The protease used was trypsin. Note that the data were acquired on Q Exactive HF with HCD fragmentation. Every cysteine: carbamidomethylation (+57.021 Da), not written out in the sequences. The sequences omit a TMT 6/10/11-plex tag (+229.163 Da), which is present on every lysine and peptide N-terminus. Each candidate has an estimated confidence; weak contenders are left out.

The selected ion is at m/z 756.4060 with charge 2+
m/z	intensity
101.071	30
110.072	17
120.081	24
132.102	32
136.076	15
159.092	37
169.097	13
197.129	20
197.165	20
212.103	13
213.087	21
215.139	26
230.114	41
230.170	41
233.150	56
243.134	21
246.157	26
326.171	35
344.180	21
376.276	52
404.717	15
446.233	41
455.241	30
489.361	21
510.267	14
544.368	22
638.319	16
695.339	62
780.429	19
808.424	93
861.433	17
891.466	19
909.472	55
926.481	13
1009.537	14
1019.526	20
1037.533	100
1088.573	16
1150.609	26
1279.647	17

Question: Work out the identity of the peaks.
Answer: [(132.102, "y1 +L"), (233.150, "y2 +T"), (638.319, "b3 +FCT"), (695.339, "b4 +G"), (808.424, "b5 +L"), (909.472, "b6 +T"), (1037.533, "b7 +Q"), (1150.609, "b8 +I"), (1279.647, "b9 +E"), (215.139, "y2-H2O"), (344.180, "y3-H2O"), (891.466, "b6-H2O"), (1019.526, "b7-H2O"), (780.429, "a5"), (1009.537, "a7"), (212.103, "int TQ-H2O"), (230.114, "int TQ"), (243.134, "int IE"), (101.071, "imm. Q"), (120.081, "imm. F"), (230.170, "cleaved tag")]

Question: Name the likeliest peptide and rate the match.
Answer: FCTGLTQIETL
ID confidence: 0.99

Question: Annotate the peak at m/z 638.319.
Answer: mz=638.319; ion=b3; description=the first 3 residues (FCT), charge 1+

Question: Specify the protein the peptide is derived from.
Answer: Creatine kinase B-type (Ckb, P07335), residues 253 to 263.

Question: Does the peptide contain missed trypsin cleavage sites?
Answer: None present.